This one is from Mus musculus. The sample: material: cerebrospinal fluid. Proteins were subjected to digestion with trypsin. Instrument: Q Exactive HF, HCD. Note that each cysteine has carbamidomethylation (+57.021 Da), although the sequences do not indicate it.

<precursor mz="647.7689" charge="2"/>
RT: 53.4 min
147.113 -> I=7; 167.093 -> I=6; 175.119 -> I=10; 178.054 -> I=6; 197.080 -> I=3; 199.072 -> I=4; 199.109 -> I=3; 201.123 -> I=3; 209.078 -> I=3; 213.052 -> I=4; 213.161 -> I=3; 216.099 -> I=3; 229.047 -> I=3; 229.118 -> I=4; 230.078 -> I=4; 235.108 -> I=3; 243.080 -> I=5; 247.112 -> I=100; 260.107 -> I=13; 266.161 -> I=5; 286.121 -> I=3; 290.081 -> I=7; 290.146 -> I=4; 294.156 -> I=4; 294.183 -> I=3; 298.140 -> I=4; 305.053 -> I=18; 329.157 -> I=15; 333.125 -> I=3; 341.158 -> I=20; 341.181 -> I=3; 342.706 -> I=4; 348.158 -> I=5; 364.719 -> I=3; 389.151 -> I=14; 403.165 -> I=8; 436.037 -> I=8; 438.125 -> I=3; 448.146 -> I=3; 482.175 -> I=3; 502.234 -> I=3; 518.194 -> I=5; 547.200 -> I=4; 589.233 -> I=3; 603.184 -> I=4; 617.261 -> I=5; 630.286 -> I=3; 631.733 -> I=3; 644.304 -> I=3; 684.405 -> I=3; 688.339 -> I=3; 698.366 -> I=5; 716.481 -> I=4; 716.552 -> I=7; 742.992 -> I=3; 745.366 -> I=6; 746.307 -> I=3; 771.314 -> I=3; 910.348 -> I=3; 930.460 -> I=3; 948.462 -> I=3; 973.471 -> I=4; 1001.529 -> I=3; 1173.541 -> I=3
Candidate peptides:
- VCELDESNTPM 99%
Modified residues: only the fixed ones
Monoisotopic mass: 1293.5217 Da
Explained intensity: 38%
Bonds covered: 7 of 10
Protein's organism: Mus musculus
Observed mass: 1293.523 Da
Stretches of unproven order: V1-C2, S7-N8, P10-M11
Ions assigned:
y2 247.112
b2 260.107
y3 348.158
b3 389.151
internal CEL 403.165
b4 502.234
internal CELD 518.194
b5 617.261
b6 746.307